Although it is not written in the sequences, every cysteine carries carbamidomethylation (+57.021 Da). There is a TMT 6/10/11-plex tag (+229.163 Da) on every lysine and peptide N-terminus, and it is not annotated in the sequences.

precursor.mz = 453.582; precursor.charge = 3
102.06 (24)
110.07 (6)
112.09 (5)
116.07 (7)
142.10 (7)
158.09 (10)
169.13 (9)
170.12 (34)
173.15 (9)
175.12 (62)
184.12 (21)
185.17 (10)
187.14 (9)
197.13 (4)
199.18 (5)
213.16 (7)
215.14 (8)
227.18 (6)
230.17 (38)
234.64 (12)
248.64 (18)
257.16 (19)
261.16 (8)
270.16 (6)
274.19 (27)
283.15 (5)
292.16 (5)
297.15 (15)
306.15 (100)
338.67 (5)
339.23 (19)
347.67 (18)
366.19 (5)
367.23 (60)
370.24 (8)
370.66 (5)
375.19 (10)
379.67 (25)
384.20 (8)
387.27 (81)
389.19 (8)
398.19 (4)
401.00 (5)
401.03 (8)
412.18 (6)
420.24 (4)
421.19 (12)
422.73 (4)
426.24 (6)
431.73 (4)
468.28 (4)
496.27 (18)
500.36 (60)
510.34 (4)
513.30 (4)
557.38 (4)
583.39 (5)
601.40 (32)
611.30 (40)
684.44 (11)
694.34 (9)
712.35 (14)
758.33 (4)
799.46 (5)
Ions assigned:
y1	175.12
y2	274.19
y3	387.27
y4	500.36
y5	601.40
b1	367.23
b1++	184.12
b2	496.27
b2++	248.64
b3	611.30
b3++	306.15
b4	758.33
b4++	379.67
y1-NH3	158.09
y2-NH3	257.16
y3-NH3	370.24
y5-H2O	583.39
y6-CH4SO	684.44
y7-CH4SO	799.46
b3-H2O++	297.15
b4-CH4SO	694.34
b4-H2O++	370.66
b5-H2O++	421.19
a1	339.23
a2	468.28
internal LV-CO	185.17
internal TL-CO	187.14
internal TL-H2O	197.13
internal LL-CO	199.18
internal LV	213.16
internal TL	215.14
internal LL	227.18
imm(E)	102.06
imm(H)	110.07
imm(R-NH3)	112.09
cleaved tag	230.17
Proposed peptides:
1) HEDM[Oxidation]TLLVR (confident)
PTMs: oxidation on M4
Elemental formula: C55[13C]4H100N15[15N]O18S
Share of listed intensity explained: 78%
Bond coverage: 8 of 8
Species: Rattus norvegicus
Observed mass: 1357.724 Da

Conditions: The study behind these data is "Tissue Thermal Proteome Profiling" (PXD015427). The sample material stems from Rattus norvegicus. The enzyme used for digestion was trypsin. How were the spectra acquired? On Q Exactive, using HCD.